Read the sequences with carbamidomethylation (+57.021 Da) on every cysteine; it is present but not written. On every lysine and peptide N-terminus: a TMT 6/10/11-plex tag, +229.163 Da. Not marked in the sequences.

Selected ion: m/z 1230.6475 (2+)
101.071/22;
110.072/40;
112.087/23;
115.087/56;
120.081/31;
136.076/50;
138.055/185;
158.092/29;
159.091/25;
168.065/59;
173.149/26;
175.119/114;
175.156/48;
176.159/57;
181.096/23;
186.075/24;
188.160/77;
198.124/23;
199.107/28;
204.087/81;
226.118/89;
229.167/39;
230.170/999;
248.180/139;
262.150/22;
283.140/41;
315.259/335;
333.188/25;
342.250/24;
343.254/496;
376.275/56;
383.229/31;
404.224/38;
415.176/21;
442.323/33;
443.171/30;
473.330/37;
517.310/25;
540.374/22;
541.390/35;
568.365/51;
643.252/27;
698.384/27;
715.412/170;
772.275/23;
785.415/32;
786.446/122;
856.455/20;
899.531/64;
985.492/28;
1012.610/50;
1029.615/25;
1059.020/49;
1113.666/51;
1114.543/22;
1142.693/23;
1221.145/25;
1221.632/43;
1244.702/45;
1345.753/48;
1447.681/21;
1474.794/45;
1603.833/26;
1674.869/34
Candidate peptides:
  LPQGCGEQTM[Oxidation]TLLAPTLAASR	0.99
PTMs: oxidation on M10
Chemical formula: C101[13C]4H179N28[15N]O34S2
Bond coverage: 13 of 20
Observed mass: 2459.280 Da
Order not fixed by the main ion series: P2-Q3, G4-C5, G6-M10, P15-T16
Identified fragments:
  101.071 imm. Q
  112.087 imm. R-NH3
  158.092 y1-NH3
  175.119 y1
  230.170 whole tag
  262.150 y2
  283.140 internal PQG
  315.259 a1
  333.188 y3
  343.254 b1
  383.229 internal LAPT
  404.224 y4
  443.171 internal PQGC
  517.310 y5
  540.374 a3
  568.365 b3
  698.384 y7-NH3
  715.412 y7
  785.415 b5
  786.446 y8
  899.531 y9
  1012.610 y10
  1113.666 y11
  1221.632 parent-H2O^2

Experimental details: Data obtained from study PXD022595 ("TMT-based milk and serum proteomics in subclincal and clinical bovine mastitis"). Sample: Bos taurus. Sample conditions: material: serum. The digestion used trypsin. Measured on Q Exactive.